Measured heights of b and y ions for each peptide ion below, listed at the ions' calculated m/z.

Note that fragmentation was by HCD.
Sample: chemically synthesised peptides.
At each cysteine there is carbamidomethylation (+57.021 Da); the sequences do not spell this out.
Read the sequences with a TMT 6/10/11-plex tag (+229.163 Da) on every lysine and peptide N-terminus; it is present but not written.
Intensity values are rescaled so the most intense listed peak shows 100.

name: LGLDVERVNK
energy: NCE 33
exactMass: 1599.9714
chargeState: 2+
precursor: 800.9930
moz: [343.25, 376.28, 400.28, 487.30, 490.32, 506.80, 513.36, 544.82, 589.39, 613.36, 628.39, 629.87, 727.46, 745.49, 856.50, 874.53, 973.60, 1088.63, 1201.71, 1225.71, 1258.73]
rel_int: [37, 27, 18, 100, 13, 8, 13, 10, 18, 17, 82, 7, 7, 25, 22, 9, 55, 11, 7, 9, 24]
assignment: ["b_1", "y_1", "b_2", "y_6^2", "y_2", "b_7^2", "b_3", "y_7^2", "y_3", "b_9^2", "b_4", "y_9^2", "b_5", "y_4", "b_6", "y_5", "y_6", "y_7", "y_8", "b_9", "y_9"]

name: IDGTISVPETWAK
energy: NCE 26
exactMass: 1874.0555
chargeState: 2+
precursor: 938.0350
moz: [343.25, 376.28, 458.28, 729.43, 816.47, 915.53, 960.54, 1146.64, 1417.79, 1532.82]
rel_int: [17, 17, 50, 17, 17, 67, 100, 33, 33, 17]
assignment: ["b_1", "y_1", "b_2", "b_5", "b_6", "b_7", "y_6", "y_8", "y_11", "y_12"]

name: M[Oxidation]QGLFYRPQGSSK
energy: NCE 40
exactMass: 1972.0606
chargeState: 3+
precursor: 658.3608
moz: [376.28, 377.21, 416.74, 463.31, 494.79, 505.26, 550.34, 562.29, 571.30, 576.32, 607.36, 649.86, 675.37, 706.40, 734.91, 735.42, 798.94, 822.44, 832.47, 1141.60, 1151.64, 1298.71, 1423.74, 1468.81, 1596.87]
rel_int: [22, 5, 17, 17, 5, 2, 14, 8, 1, 9, 51, 12, 17, 8, 29, 39, 39, 8, 100, 3, 2, 3, 3, 2, 24]
assignment: ["y_1", "b_1", "y_6^2", "y_2", "y_7^2", "b_2", "y_3", "b_3", "b_7^2", "y_8^2", "y_4", "y_9^2", "b_4", "y_10^2", "y_11^2", "y_5", "y_12^2", "b_5", "y_6", "b_7", "y_8", "y_9", "b_10", "y_11", "y_12"]

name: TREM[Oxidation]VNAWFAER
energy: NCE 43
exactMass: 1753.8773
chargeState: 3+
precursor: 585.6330
moz: [175.12, 244.16, 304.16, 308.68, 331.22, 375.20, 382.20, 487.32, 488.76, 522.27, 524.28, 616.36, 617.32, 708.35, 779.38, 893.43, 976.51, 992.49, 1047.55]
rel_int: [100, 18, 8, 13, 9, 23, 2, 3, 11, 46, 14, 1, 5, 25, 20, 15, 2, 5, 2]
assignment: ["y_1", "b_2^2", "y_2", "b_3^2", "b_1", "y_3", "b_4^2", "b_2", "b_6^2", "y_4", "b_7^2", "b_3", "b_8^2", "y_5", "y_6", "y_7", "b_6", "y_8", "b_7"]

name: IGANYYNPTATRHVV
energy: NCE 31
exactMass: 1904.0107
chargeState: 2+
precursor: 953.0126
moz: [343.25, 354.21, 400.28, 471.31, 585.36, 611.36, 748.42, 776.41, 844.94, 880.50, 894.47, 911.48, 994.54, 1025.53, 1157.61, 1320.67, 1434.71, 1562.77]
rel_int: [60, 21, 23, 32, 27, 15, 34, 75, 39, 84, 100, 34, 28, 68, 20, 19, 20, 52]
assignment: ["b_1", "y_3", "b_2", "b_3", "b_4", "y_5", "b_5", "b_12^2", "b_13^2", "y_8", "b_14^2", "b_6", "y_9", "b_7", "y_10", "y_11", "y_12", "y_14"]

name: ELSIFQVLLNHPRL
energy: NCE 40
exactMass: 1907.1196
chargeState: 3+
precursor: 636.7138
moz: [132.10, 359.21, 385.26, 472.30, 522.31, 559.33, 636.36, 672.41, 749.44, 819.48, 862.53, 947.54, 961.59, 1046.61]
rel_int: [4, 13, 35, 17, 12, 95, 28, 100, 47, 41, 33, 30, 18, 6]
assignment: ["y_1", "b_1", "y_3", "b_2", "y_4", "b_3", "y_5", "b_4", "y_6", "b_5", "y_7", "b_6", "y_8", "b_7"]

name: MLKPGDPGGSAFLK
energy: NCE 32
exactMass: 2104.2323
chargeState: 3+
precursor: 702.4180
moz: [361.21, 376.28, 416.28, 474.29, 489.36, 493.32, 503.30, 550.83, 627.87, 636.43, 656.38, 699.89, 707.47, 735.41, 794.50, 808.95, 816.48, 831.55, 851.52, 865.49, 873.02, 908.54, 1005.59, 1100.65, 1274.69]
rel_int: [3, 6, 8, 2, 4, 1, 2, 100, 1, 4, 1, 2, 2, 2, 1, 2, 2, 2, 2, 1, 1, 1, 38, 4, 3]
assignment: ["b_1", "y_1", "b_3^2", "b_2", "y_2", "b_5^2", "y_8^2", "b_6^2", "b_8^2", "y_3", "b_9^2", "b_10^2", "y_4", "b_11^2", "y_5", "b_12^2", "y_12^2", "b_3", "y_6", "b_13^2", "y_13^2", "y_7", "y_8", "b_6", "y_11"]

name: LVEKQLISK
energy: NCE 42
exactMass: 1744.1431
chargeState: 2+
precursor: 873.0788
moz: [343.25, 376.28, 442.32, 463.31, 528.84, 571.37, 576.39, 585.39, 587.90, 689.48, 817.53, 928.62, 1056.68, 1169.77]
rel_int: [81, 100, 39, 50, 15, 40, 22, 11, 9, 18, 9, 22, 31, 20]
assignment: ["b_1", "y_1", "b_2", "y_2", "b_5^2", "b_3", "y_3", "b_6^2", "y_6^2", "y_4", "y_5", "b_4", "b_5", "b_6"]

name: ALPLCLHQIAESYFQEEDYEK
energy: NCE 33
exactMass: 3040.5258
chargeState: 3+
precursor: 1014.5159
moz: [301.21, 376.28, 414.29, 505.32, 517.80, 581.83, 624.43, 638.38, 668.38, 673.89, 738.42, 781.93, 783.41, 784.46, 897.54, 912.45, 937.00, 1034.60, 1041.49, 1162.66, 1169.55, 1316.62, 1479.68, 1566.72, 1766.80]
rel_int: [11, 23, 24, 11, 44, 100, 8, 28, 29, 19, 18, 11, 12, 30, 38, 16, 3, 11, 20, 3, 8, 12, 4, 3, 8]
assignment: ["b_1", "y_1", "b_2", "y_2", "b_7^2", "b_8^2", "b_4", "b_9^2", "y_3", "b_10^2", "b_11^2", "b_12^2", "y_4", "b_5", "b_6", "y_5", "b_14^2", "b_7", "y_6", "b_8", "y_7", "y_8", "y_9", "y_10", "y_12"]

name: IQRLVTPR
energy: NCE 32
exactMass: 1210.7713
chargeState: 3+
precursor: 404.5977
moz: [175.12, 272.17, 314.21, 343.25, 370.75, 371.24, 373.22, 420.29, 435.27, 470.81, 471.31, 472.29, 585.37]
rel_int: [61, 47, 82, 72, 26, 9, 63, 23, 27, 78, 81, 100, 94]
assignment: ["y_1", "y_2", "b_3^2", "b_1", "b_4^2", "y_6^2", "y_3", "b_5^2", "y_7^2", "b_6^2", "b_2", "y_4", "y_5"]